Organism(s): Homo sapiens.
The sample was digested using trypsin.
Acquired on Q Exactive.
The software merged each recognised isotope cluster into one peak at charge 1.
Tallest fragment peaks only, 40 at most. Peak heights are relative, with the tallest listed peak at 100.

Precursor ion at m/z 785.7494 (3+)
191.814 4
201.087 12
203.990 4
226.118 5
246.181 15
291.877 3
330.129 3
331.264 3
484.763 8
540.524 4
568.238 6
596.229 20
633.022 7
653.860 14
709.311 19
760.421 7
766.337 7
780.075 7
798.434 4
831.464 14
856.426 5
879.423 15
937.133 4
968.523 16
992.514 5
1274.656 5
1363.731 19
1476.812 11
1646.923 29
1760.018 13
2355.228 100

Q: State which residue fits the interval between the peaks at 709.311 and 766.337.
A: That is a gap of 57.026, so it matches glycine (G) (residue mass 57.021).

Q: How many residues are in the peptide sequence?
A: Residues: 22.

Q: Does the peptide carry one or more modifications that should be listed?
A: No reportable modification.

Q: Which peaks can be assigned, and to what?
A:
y2 +VK	246.181
y7	760.421
y8 +A	831.464
y9 +H	968.523
y9++	484.763
y12++ +PQL	653.860
y13 +G	1363.731
y14 +L	1476.812
y16 +GI	1646.923
y17 +L	1760.018
b2 +AE	201.087
b3 +E	330.129
b5 +EH	596.229
b6 +L	709.311
b7 +G	766.337
b8 +I	879.423
b9 +L	992.514
b12 +GPQ	1274.656
a5	568.238
prec-NH3+++	780.075
prec	2355.228
int(PQ)	226.118

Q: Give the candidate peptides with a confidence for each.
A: AEEEHLGILGPQLHADVGDKVK (very high)

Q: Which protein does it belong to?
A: Ceruloplasmin (CP, P00450), residues 800 to 821.

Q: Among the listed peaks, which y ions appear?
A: y2, y7, y8, y9, y12, y13, y14, y16 and y17.

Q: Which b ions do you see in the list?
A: b2, b3, b5, b6, b7, b8, b9 and b12.